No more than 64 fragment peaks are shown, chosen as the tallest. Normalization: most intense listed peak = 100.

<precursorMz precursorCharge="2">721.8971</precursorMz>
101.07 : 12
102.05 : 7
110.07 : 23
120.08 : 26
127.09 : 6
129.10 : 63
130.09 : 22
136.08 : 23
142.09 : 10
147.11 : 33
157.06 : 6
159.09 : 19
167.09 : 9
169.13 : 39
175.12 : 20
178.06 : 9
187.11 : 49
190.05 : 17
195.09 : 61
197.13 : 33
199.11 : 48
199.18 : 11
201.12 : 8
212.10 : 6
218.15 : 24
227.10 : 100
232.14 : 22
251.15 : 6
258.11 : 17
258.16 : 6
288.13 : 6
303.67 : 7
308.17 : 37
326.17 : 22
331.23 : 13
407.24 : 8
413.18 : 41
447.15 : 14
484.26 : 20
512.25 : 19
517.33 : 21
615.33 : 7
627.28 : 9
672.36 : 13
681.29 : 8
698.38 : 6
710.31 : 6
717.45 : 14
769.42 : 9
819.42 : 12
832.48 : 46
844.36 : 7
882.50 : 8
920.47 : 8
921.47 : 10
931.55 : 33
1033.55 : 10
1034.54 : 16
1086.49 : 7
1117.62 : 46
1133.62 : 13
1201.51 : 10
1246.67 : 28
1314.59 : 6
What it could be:
* VPEWVDTVK(cm)LAK | 75%
Measured neutral mass: 1441.780 Da
Peak identities: 102.05 = imm E, 129.10 = y1-H2O+, 130.09 = y1-NH3+, 147.11 = y1+, 159.09 = imm W, 169.13 = a2+, 197.13 = b2+, 201.12 = y2-NH3+, 218.15 = y2+, 326.17 = b3+, 331.23 = y3+, 413.18 = PEW internal, 484.26 = a4+, 512.25 = b4+, 517.33 = y4+, 627.28 = PEWVD internal, 672.36 = y11++, 717.45 = y6+, 832.48 = y7+, 931.55 = y8+, 1117.62 = y9+, 1246.67 = y10+

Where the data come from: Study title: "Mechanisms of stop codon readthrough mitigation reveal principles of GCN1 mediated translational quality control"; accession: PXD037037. The study covers Caenorhabditis elegans and Homo sapiens. Proteins were proteolysed with trypsin. Spectra were recorded on Q Exactive HF using HCD fragmentation.